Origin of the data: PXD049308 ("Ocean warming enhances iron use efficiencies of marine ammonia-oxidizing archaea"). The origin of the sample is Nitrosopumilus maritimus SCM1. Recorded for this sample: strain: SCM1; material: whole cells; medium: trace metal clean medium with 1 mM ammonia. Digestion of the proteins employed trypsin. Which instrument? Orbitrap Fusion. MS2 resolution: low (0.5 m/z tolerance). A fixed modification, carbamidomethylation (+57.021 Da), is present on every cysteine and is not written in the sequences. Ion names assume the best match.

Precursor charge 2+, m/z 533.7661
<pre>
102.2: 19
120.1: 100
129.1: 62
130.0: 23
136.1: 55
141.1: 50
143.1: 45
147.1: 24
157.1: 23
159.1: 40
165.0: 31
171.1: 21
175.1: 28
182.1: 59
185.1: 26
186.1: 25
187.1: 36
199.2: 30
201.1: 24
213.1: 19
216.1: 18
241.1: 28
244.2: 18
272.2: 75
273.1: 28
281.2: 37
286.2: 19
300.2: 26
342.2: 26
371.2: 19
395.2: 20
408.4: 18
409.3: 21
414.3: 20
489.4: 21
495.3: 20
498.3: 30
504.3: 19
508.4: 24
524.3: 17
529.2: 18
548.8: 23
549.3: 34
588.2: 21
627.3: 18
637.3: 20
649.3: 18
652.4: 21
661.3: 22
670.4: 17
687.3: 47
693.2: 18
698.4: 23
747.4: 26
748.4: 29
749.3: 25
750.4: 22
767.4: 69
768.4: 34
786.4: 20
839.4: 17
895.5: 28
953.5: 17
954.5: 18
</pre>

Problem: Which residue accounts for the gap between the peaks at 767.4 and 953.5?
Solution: The residue matching the gap of 186.1 is tryptophan (W), residue mass 186.1.

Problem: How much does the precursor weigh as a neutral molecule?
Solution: The expression (m/z − 1.00728) × 2 evaluates to 1065.518 Da.

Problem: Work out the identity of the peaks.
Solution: 129.1 (y1-18) | 147.1 (y1) | 159.1 (imm. W) | 216.1 (y2-18) | 272.2 (a2) | 300.2 (b2) | 408.4 (y4) | 652.4 (y6) | 767.4 (y7) | 768.4 (y7 13C) | 953.5 (y8)

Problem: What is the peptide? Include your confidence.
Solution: LWDMLSSSK (confidence 99%)

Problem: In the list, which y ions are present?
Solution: y1, y4, y6, y7 and y8.

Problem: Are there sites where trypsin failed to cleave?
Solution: Count: 0.

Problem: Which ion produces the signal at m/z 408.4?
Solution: m/z 408.4: y4, the last 4 residues (SSSK), charge 1+.